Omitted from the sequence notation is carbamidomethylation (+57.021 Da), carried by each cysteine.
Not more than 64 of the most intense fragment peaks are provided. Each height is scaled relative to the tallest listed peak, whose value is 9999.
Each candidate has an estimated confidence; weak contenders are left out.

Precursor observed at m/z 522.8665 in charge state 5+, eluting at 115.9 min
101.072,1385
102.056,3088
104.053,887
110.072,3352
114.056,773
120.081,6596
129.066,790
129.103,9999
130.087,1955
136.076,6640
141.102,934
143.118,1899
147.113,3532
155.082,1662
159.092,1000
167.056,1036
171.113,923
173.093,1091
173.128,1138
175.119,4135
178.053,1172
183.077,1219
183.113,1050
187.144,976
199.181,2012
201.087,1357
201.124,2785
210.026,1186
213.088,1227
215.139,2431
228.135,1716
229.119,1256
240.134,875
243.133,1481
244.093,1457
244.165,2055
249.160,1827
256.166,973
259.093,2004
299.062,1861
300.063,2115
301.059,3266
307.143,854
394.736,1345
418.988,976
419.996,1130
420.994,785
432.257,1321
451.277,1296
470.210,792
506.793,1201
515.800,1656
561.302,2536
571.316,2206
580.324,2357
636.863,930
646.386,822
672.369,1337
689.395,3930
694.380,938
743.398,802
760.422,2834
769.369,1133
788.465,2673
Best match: EALNYKFNDQDIEEIVKEKER, probability 0.99
Monoisotopic mass: 2609.2973 Da
Precursor mass error: -0.5 ppm
Bonds covered: 11 of 20
From protein: RNA polymerase-associated protein RTF1 homolog (RTF1, Q92541)
Order taken from the database: E1-A2, L3-Q10, K19-E20
Identified fragments:
101.07,immonium Q
102.06,a1+
120.08,immonium F
136.08,immonium Y
173.09,a2+
175.12,y1+
183.08,b2-H2O+
201.09,b2+
394.74,y6++
432.26,y3+
451.28,y7++
506.79,y8-H2O++
515.80,y8++
561.30,y4+
571.32,y9-H2O++
580.32,y9++
636.86,y10++
672.37,y5-NH3+
689.40,y5+
694.38,y11++
788.47,y6+

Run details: Sample: Homo sapiens. Sample details: material: peripheral blood mononuclear cells; treatment: inflammatory stimulation plus dexamethasone; extract: nuclear proteins; method: Q Exactive LC-MS/MS. For digestion, trypsin was used. The method of fragmentation was HCD.